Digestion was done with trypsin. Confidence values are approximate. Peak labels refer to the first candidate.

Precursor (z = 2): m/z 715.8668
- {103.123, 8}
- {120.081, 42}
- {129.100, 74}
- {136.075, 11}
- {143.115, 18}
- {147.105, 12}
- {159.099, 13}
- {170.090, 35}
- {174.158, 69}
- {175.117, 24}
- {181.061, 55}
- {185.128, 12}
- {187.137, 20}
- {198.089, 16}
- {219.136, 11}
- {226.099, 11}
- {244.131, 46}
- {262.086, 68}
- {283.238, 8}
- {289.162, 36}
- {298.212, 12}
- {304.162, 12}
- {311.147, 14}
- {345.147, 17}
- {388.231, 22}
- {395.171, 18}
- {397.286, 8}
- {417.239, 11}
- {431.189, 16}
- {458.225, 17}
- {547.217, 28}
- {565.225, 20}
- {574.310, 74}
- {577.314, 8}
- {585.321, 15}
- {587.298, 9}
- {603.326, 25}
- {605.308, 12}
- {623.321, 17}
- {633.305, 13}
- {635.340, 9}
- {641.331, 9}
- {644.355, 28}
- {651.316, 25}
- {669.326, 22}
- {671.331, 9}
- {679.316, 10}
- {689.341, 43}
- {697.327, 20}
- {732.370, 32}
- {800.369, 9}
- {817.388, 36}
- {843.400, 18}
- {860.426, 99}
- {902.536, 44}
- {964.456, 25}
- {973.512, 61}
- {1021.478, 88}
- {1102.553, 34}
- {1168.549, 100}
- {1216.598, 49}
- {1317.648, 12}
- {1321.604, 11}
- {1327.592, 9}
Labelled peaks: y(1) +R = 175.117 | y(2) +E = 304.162 | y(4) +WI = 603.326 | y(5) +E = 732.370 | y(6) +Q = 860.426 | y(7) +I = 973.512 | y(8) +E = 1102.553 | y(9) +N = 1216.598 | y(10) +T = 1317.648 | b(4) = 458.225 | y(4)-H2O = 585.321 | y(6)-NH3 = 843.400
Best hit: LTNEIQEWIER
Confidence: 99%
Chemical formula: C63H99N17O21 | Calculated monoisotopic mass: 1429.7201 Da | Precursor error: -0.8 ppm | Intensity explained: 23% | Observed mass: 1429.719 Da | Stretches of unproven order: W8-I9